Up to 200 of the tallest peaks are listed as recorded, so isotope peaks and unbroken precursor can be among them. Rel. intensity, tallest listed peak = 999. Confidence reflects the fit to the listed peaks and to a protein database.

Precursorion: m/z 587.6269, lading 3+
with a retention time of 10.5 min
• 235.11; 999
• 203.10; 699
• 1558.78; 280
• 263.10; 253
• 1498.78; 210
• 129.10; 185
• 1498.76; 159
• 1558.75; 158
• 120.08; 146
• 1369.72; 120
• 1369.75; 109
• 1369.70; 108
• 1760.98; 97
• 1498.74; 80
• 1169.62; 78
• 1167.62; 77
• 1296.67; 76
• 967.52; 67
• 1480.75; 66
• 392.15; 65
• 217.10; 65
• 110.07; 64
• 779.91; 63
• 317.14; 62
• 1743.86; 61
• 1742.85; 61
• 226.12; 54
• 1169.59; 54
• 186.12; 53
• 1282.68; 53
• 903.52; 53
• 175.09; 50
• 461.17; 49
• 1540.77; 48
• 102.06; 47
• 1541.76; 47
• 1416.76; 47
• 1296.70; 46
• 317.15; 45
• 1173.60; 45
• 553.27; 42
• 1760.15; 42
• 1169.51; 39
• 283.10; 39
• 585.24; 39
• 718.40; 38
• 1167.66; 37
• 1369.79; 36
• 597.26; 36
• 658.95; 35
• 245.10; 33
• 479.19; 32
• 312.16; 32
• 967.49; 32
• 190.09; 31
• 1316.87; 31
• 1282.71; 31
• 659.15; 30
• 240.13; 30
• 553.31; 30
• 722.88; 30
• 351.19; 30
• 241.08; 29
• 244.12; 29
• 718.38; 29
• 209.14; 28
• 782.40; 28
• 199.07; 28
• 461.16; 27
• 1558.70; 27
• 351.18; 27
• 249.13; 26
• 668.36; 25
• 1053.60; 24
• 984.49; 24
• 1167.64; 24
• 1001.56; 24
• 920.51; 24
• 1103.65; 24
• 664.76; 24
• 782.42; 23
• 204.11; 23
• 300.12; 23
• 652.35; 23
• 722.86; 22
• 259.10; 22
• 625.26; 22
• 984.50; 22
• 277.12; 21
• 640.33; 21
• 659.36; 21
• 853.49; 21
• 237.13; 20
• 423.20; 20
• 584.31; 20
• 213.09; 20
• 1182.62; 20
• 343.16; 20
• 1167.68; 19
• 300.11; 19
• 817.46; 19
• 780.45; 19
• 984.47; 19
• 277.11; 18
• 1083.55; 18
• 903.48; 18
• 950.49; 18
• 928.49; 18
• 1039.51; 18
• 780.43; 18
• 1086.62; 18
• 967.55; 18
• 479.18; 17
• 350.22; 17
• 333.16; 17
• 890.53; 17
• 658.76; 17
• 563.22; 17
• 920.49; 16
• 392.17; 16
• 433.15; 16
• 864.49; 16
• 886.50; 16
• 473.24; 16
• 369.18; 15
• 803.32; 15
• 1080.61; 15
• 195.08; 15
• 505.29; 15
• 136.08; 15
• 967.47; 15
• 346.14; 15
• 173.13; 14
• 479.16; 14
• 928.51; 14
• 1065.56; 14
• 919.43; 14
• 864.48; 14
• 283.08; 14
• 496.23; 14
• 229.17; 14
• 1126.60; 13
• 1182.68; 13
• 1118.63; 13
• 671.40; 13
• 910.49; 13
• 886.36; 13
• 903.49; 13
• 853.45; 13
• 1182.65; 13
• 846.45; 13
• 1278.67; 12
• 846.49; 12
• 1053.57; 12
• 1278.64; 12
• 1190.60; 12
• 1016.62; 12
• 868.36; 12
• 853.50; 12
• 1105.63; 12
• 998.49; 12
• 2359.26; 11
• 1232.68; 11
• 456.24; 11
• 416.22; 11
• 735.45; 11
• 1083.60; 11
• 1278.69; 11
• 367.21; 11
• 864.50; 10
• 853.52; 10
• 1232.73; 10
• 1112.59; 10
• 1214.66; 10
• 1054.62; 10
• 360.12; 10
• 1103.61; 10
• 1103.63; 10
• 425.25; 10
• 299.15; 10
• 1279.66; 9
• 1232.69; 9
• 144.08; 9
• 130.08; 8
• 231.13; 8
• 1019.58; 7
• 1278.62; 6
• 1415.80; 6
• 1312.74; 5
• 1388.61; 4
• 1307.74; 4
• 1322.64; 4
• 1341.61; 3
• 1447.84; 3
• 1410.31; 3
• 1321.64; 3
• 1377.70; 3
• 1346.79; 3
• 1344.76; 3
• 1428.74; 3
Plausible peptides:
* DFESLGKGM(ox)KVHVNPS (99%)
Chemical formula: C76H121N21O25S
Calculated mass: 1759.8563 Da
Error: +1.4 ppm
Cleavages seen: 12 of 15
Protein match: Calsyntenin-3 (CLSTN3, Q9BQT9)
Organism: Homo sapiens
Measured neutral mass: 1759.859 Da
Order taken from the database: D1-F2, G8-M9, P15-S16
Annotation: imm. H 110.07; imm. F 120.08; int GK 186.12; y2+ 203.10; int VH-CO 209.14; a2+ 235.11; int VH 237.13; b2-H2O+ 245.10; b2+ 263.10; int FE 277.11; y3-NH3+ 300.12; y3+ 317.14; int KGM(ox) 333.16; int HVN 351.18; b3+ 392.15; y4+ 416.22; b4-H2O+ 461.17; b4+ 479.19; y5+ 553.27; y6+ 652.35; b13++ 722.86; b14++ 779.91; y7+ 780.45; y9-CH4SO+ 920.49; y9-NH3+ 967.49; y9+ 984.49; y10+ 1112.59; y11+ 1169.62; b11-H2O+ 1190.60; y12+ 1282.68; y13+ 1369.72; y14-H2O+ 1480.75; y14+ 1498.76; b14-H2O+ 1540.77; b14-H2O+ isotope 1541.76; b14+ 1558.78

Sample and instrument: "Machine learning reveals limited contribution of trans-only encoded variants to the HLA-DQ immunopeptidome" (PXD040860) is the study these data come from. This one is from Homo sapiens. Conditions of this sample: run type: fraction series; strain: IHW09072; material: HLA-homozygous B lymphoblastoid cells; medium: RPMI with 15% fetal bovine serum and sodium pyruvate; extract: HLA-DQ-bound peptides (SPVL3 antibody affinity eluate); fraction: RP-HPLC fraction 20. Digestion protocol: none (no protease). The peptides were measured on TripleTOF 5600.